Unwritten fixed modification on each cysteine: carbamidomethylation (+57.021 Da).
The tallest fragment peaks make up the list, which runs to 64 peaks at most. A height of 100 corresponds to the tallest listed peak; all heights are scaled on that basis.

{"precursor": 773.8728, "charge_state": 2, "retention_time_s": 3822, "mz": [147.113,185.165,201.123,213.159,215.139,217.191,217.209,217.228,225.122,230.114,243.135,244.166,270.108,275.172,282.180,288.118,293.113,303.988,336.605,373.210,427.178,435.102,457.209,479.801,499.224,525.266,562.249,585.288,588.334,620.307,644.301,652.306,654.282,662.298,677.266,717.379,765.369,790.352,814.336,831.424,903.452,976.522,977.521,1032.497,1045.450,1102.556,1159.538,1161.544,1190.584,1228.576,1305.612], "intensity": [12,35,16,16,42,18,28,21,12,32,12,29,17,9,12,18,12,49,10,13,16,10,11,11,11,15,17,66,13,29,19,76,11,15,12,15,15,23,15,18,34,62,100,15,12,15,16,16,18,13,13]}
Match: ELSDAQWEDVVQK [toss-up] / EISDAQWEDVVQK [toss-up]
Leucine and isoleucine cannot be told apart here.
Precursor neutral mass: 1545.731 Da
Fragment annotation under the best match:
y1 147.113
y2 275.172
y5 588.334
y6 717.379
y7 903.452
y9 1102.556
b2 243.135
b6 644.301
b2-H2O 225.122
b4-H2O 427.178
a2 215.139
p-NH3^2 765.369

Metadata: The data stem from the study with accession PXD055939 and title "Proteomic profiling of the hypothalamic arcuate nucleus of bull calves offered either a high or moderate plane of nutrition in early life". Taxonomy: Bos taurus. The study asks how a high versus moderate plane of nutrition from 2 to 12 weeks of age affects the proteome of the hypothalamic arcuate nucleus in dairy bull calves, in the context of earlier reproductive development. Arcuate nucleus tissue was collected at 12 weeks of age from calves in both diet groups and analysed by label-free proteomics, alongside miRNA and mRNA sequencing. Sample conditions: material: hypothalamic arcuate nucleus. Cleaved with trypsin. Precursors were fragmented using HCD; instrument: Q Exactive HF.